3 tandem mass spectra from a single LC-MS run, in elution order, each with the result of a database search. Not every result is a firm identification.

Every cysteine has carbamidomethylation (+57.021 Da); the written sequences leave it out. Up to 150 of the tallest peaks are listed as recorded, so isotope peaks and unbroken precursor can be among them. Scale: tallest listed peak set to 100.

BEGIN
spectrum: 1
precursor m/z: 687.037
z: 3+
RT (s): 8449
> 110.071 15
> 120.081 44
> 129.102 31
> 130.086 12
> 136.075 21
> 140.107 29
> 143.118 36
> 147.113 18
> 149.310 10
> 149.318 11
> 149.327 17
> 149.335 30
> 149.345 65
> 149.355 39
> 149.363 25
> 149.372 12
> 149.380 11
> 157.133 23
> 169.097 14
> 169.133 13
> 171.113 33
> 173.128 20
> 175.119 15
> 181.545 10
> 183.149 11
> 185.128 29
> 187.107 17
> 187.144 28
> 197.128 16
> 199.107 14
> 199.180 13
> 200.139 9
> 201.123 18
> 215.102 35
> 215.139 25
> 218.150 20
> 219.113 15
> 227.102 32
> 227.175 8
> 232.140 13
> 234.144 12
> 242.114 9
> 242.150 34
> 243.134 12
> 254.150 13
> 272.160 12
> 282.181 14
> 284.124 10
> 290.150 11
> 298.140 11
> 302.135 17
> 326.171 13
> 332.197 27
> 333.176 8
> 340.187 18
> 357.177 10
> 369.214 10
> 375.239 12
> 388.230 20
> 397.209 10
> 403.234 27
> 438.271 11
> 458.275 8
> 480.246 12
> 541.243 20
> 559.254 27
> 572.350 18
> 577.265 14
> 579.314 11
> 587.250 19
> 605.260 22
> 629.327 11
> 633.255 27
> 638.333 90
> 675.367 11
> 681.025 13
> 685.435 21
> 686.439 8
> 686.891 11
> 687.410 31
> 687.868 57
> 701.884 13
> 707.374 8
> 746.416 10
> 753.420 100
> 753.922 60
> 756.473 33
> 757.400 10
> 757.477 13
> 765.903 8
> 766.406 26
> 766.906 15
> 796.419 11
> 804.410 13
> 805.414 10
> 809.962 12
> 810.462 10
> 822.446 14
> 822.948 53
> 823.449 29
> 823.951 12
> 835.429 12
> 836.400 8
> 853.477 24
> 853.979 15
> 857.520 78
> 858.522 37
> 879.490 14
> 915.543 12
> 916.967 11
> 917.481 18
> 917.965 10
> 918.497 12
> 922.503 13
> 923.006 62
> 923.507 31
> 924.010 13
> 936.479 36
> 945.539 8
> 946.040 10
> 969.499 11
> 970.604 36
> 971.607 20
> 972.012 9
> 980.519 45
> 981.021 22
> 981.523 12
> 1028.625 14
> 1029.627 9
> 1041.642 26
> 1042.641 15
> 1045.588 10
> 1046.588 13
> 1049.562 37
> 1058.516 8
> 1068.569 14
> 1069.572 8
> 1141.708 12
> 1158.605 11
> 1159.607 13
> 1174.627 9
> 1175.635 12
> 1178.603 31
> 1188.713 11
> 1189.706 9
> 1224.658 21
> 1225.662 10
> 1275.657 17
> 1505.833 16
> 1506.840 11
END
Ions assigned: 147.11: y1; 234.14: y2; 675.37: y5; 804.41: y6; 1045.59: y8; 1174.63: y9; 765.90: y12(2+); 822.45: y13(2+); 922.50: y15(2+); 215.10: b2; 302.14: b3; 129.10: y1-H2O; 130.09: y1-NH3; 284.12: b3-H2O; 397.21: b4-H2O; 187.11: a2; 681.03: prec-NH3(3+); 766.41: y12(2+) isotope; 766.91: y12(2+) 2nd isotope; 805.41: y6 isotope; 822.95: y13(2+) isotope; 823.45: y13(2+) 2nd isotope; 823.95: y13(2+) 3rd isotope; 923.01: y15(2+) isotope; 923.51: y15(2+) 2nd isotope; 924.01: y15(2+) 3rd isotope; 1046.59: y8 isotope; 1175.64: y9 isotope
Putative IDs:
#1 VDSLLENLEKIEK[Propionyl]EQSK as its M+1 isotope (35%)
#2 something unlisted (65%)

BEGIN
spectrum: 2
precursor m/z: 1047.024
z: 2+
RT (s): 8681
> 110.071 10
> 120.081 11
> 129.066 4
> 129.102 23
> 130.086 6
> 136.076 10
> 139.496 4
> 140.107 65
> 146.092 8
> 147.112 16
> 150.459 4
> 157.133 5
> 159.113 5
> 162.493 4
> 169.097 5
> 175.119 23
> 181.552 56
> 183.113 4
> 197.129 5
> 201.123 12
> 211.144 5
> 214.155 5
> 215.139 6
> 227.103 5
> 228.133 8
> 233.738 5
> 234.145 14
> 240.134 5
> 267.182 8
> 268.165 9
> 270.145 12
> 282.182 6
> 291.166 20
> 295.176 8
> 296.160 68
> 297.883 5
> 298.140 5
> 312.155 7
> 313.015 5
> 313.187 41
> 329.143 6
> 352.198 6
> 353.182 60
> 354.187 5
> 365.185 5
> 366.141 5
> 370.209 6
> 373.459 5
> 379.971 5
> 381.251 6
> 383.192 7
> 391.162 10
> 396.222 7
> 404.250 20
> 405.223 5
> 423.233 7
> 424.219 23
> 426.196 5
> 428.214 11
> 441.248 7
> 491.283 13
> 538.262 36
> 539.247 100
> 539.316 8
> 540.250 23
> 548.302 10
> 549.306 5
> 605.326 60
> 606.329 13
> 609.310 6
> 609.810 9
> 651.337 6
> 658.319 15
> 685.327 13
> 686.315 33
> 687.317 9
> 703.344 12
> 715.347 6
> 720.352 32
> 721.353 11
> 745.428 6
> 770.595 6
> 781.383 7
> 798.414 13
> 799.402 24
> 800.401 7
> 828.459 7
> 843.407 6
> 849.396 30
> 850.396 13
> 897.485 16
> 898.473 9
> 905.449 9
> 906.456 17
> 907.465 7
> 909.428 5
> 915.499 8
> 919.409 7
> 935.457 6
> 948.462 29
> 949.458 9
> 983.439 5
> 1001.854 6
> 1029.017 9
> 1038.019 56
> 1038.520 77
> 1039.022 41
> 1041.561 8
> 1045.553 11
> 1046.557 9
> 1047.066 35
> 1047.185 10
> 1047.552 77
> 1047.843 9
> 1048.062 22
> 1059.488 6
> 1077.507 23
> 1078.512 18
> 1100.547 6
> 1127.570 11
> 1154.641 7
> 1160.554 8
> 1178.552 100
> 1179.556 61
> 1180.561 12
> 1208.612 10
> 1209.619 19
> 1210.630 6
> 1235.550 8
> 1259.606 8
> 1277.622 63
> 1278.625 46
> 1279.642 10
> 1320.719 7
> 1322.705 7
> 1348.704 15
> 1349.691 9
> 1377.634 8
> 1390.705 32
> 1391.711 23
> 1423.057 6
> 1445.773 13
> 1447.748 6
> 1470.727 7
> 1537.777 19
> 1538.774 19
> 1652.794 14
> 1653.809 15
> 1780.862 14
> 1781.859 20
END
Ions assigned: 147.11: y1; 234.15: y2; 291.17: y3; 404.25: y4; 491.28: y5; 548.30: y6; 605.33: y7; 720.35: y8; 849.40: y9; 948.46: y10; 1077.51: y11; 1178.55: y12; 1277.62: y13; 1390.71: y14; 1537.78: y15; 1652.79: y16; 1780.86: y18; 313.19: b2; 370.21: b3; 441.25: b4; 703.34: b6; 915.50: b8; 129.10: y1-H2O; 130.09: y1-NH3; 1059.49: y11-H2O; 1160.55: y12-H2O; 1259.61: y13-H2O; 295.18: b2-H2O; 296.16: b2-NH3; 352.20: b3-H2O; 353.18: b3-NH3; 423.23: b4-H2O; 424.22: b4-NH3; 538.26: b5-H2O; 685.33: b6-H2O; 686.32: b6-NH3; 798.41: b7-H2O; 799.40: b7-NH3; 897.49: b8-H2O; 898.47: b8-NH3; 1127.57: b10-H2O; 1038.02: prec-H2O(2+); 129.07: internal GA; 183.11: internal VT-H2O; 201.12: internal VT; 391.16: internal GADF; 428.21: internal K[Propionyl]GAD; 120.08: immonium F; 354.19: b3-NH3 isotope; 549.31: y6 isotope; 606.33: y7 isotope; 687.32: b6-NH3 isotope; 721.35: y8 isotope; 800.40: b7-NH3 isotope; 850.40: y9 isotope; 949.46: y10 isotope; 1038.52: prec-H2O(2+) isotope; 1039.02: prec-H2O(2+) 2nd isotope; 1078.51: y11 isotope; 1179.56: y12 isotope; 1180.56: y12 2nd isotope; 1278.63: y13 isotope; 1391.71: y14 isotope; 1538.77: y15 isotope; 1653.81: y16 isotope; 1781.86: y18 isotope
Putative IDs:
#1 QK[Propionyl]GADFLVTEVEN[Deamidated]GGSLGSK (90%)
Explained intensity: 61%

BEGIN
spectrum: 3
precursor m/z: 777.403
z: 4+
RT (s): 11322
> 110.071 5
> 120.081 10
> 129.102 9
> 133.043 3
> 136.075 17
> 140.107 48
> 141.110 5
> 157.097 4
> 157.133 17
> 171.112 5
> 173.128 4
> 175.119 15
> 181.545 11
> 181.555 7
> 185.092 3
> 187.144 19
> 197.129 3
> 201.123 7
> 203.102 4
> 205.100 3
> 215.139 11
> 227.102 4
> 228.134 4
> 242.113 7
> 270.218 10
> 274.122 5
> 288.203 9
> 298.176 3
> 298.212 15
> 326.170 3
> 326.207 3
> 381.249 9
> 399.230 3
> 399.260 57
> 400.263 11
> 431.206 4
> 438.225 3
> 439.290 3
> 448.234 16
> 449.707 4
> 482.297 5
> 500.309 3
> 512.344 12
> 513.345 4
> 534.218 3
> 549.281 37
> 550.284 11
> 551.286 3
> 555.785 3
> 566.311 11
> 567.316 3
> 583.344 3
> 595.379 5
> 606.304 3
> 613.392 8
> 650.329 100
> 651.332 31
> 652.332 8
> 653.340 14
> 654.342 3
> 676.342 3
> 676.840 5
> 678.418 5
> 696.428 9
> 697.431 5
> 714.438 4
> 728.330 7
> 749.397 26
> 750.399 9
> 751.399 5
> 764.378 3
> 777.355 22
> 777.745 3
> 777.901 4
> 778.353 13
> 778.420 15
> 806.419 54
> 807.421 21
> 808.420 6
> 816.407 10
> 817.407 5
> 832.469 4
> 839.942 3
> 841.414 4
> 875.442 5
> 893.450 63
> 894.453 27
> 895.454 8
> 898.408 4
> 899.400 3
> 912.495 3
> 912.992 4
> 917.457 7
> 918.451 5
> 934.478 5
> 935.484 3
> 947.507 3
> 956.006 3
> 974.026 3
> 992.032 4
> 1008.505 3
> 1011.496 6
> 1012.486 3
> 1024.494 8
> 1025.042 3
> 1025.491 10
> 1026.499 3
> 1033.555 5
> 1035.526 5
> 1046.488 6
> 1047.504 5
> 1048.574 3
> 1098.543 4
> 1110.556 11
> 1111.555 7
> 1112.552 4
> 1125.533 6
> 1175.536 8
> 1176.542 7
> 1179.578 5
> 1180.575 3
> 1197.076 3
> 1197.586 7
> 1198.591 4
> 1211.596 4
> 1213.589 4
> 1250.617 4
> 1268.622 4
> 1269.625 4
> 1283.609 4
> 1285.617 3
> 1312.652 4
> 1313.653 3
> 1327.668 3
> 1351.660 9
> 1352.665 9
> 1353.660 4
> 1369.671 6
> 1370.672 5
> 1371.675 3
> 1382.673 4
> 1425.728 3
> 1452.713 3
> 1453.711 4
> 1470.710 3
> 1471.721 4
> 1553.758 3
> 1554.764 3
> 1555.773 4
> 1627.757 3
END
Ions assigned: 175.12: y1; 288.20: y2; 448.23: y3; 549.28: y4; 650.33: y5; 749.40: y6; 806.42: y7; 893.45: y8; 1024.49: y9; 1125.53: y10; 1283.61: y12; 1382.67: y13; 1197.08: y22(2+); 215.14: b2; 399.26: b3; 512.34: b4; 613.39: b5; 714.44: b6; 912.50: b16(2+); 956.01: b17(2+); 431.21: y3-NH3; 875.44: y8-H2O; 438.23: y8-H2O(2+); 197.13: b2-H2O; 381.25: b3-H2O; 595.38: b5-H2O; 696.43: b6-H2O; 947.51: b17-NH3(2+); 187.14: a2; 129.10: internal GV-CO; 157.10: internal GV; 173.13: internal VT-CO; 185.09: internal TT-H2O; 201.12: internal VT; 203.10: internal TT; 228.13: internal LN; 270.22: internal LK[Propionyl]-CO; 274.12: internal CL; 298.21: internal LK[Propionyl]; 500.31: internal K[Propionyl]LTT; 534.22: internal PTYGD; 110.07: immonium H; 133.04: immonium C(cam); 136.08: immonium Y; 400.26: b3 isotope; 513.35: b4 isotope; 550.28: y4 isotope; 551.29: y4 2nd isotope; 651.33: y5 isotope; 652.33: y5 2nd isotope; 697.43: b6-H2O isotope; 750.40: y6 isotope; 751.40: y6 2nd isotope; 807.42: y7 isotope; 808.42: y7 2nd isotope; 894.45: y8 isotope; 895.45: y8 2nd isotope; 912.99: b16(2+) isotope; 1025.49: y9 isotope; 1026.50: y9 2nd isotope; 1197.59: y22(2+) isotope
Putative IDs:
#1 TLK[Propionyl]LTTPTYGDLNHLVSATMSGVTTCLR (90%)
Explained intensity: 60%

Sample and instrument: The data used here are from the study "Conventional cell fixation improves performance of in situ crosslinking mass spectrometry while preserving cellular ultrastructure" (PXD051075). Organisms in this study: Escherichia coli and Homo sapiens. Conditions of this sample: strain: A549; material: cells; treatment: 4% formaldehyde fixation; dose: 1 mM labeling reagent; time: 30 min labeling; medium: Ham's F-12K with 10% FBS. Protease for the digest: trypsin. Acquisition: HCD on Orbitrap Eclipse.